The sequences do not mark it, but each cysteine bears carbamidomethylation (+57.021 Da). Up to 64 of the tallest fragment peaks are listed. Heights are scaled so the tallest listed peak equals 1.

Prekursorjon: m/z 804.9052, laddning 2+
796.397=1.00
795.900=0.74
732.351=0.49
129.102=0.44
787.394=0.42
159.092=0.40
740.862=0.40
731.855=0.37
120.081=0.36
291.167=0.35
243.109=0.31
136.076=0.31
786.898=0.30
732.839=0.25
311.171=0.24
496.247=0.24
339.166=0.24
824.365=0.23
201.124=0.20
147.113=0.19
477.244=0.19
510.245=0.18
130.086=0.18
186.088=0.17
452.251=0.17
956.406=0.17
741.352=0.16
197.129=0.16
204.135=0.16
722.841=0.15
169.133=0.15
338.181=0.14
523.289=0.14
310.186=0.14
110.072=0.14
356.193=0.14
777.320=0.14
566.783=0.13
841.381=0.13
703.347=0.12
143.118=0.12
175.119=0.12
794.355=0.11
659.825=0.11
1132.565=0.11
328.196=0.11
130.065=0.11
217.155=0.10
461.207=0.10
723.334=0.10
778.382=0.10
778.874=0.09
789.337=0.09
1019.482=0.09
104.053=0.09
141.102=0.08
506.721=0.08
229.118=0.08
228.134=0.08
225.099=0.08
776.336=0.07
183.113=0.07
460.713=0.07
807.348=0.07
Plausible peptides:
  QGGIIAIDNVLWSGK with a calcium ion in place of two protons (+37.947 Da) (unlocalised) 90%
Observed mass: 1607.796 Da
Matched peaks: y(1)-H2O 129.102; y(1)-NH3 130.086; y(1) 147.113; Imm-W 159.092; b(2) 186.088; y(2) 204.135; b(3)-H2O 225.099; internal GGI 228.134; b(3) 243.109; y(3) 291.167; a(4) 328.196; b(4)-H2O 338.181; b(4)-NH3 339.166; b(4) 356.193; b(5)-NH3 452.251; y(4) 477.244; b(6)-NH3 523.289; b(8)-NH3 789.337; precursor-H2O++ 795.900; precursor-NH3++ 796.397; y(8) 956.406; b(10) 1019.482; b(11) 1132.565

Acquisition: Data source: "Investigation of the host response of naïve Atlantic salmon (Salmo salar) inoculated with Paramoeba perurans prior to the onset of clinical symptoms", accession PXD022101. Taxonomy: Salmo salar. Sample details: material: blood serum. Peptides were produced with trypsin as the protease. Run on Q Exactive, fragmented with HCD.